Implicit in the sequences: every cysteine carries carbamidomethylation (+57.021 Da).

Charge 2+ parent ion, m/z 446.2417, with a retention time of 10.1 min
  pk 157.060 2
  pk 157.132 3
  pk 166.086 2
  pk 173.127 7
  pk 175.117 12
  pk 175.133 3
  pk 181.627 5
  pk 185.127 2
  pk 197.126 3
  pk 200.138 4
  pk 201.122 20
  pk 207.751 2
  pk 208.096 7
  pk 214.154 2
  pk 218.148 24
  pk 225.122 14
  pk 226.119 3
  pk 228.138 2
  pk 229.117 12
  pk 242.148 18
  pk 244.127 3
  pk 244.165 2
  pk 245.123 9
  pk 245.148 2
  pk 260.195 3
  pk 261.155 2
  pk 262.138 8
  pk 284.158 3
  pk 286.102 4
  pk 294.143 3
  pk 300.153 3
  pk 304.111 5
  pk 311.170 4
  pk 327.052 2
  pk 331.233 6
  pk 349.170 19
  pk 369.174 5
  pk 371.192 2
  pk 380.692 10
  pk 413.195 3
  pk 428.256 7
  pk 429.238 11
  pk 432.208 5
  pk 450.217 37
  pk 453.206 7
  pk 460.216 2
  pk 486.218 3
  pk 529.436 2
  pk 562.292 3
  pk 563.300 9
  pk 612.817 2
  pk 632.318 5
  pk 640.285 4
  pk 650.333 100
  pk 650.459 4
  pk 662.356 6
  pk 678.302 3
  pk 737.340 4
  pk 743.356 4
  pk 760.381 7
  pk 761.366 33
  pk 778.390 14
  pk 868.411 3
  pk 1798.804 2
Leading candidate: LQSITSDK
Chance of being right: 99%
Formula: C37H66N10O15
Monoisotopic mass: 890.4709 Da
Mass error: -2.3 ppm
Protein's organism: Saccharomyces cerevisiae
Fragment matches: y2 = 262.14 | y3 = 349.17 | y4 = 450.22 | y5 = 563.30 | y6 = 650.33 | y7 = 778.39 | b2 = 242.15 | y2-H2O = 244.13 | y4-H2O = 432.21 | y6-H2O = 632.32 | y7-H2O = 760.38 | y7-NH3 = 761.37 | y7-H2O++ = 380.69 | b2-NH3 = 225.12 | b3-H2O = 311.17 | a2 = 214.15 | int. SI-CO = 173.13 | int. SI = 201.12 | int. TSD-H2O = 286.10 | int. TSD = 304.11

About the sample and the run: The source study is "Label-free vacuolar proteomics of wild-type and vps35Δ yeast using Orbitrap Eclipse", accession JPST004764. Taxonomy: Saccharomyces cerevisiae. Conditions of this sample: strain: BY4741; material: isolated vacuoles; genotype: vps35 deletion; time: stationary phase. The sample was digested using trypsin. Acquisition details: instrument Orbitrap Eclipse, fragmentation HCD.